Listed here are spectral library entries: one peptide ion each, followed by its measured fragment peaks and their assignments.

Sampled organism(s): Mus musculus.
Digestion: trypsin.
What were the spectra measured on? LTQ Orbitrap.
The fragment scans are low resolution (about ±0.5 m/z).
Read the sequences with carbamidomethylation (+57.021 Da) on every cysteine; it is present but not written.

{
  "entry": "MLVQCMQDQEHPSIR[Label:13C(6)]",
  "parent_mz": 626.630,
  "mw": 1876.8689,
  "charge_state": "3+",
  "moz": [217.1,218.2,245.2,316.3,344.1,413.3,428.5,472.3,478.2,478.9,479.5,494.4,505.5,506.3,511.0,512.3,518.2,526.5,532.7,533.6,544.0,544.8,545.4,548.7,549.6,555.4,558.4,581.0,581.9,583.3,589.8,602.3,604.8,608.2,609.3,614.7,615.5,617.2,694.2,695.4,701.1,702.3,703.7,756.8,757.6,758.9,759.5,765.8,766.7,767.8,768.5,799.8,804.6,808.8,815.7,816.8,817.5,871.7,872.9,874.0,917.6,955.7,956.6,987.6],
  "I": [11,4,42,10,12,11,3,9,32,23,4,8,5,6,7,11,3,6,25,10,19,23,41,3,6,4,10,4,3,25,7,5,3,11,12,4,8,40,4,8,12,22,83,5,19,58,35,14,35,63,4,5,4,3,38,63,100,3,3,16,5,6,5,3],
  "annotation": ["a2","","b2","","b3","","","b4","y4","","","y8 2+","","","","y12 3+","","","","","","","y13 3+","","","","y9 2+","","","y14 3+","","","","","","","y5","","","","b11 2+","","y11 2+","","","","","","","y12 2+","","","","","","","y13 2+","","","y14 2+","","","","y8"]
}
Assignment confidence: 99%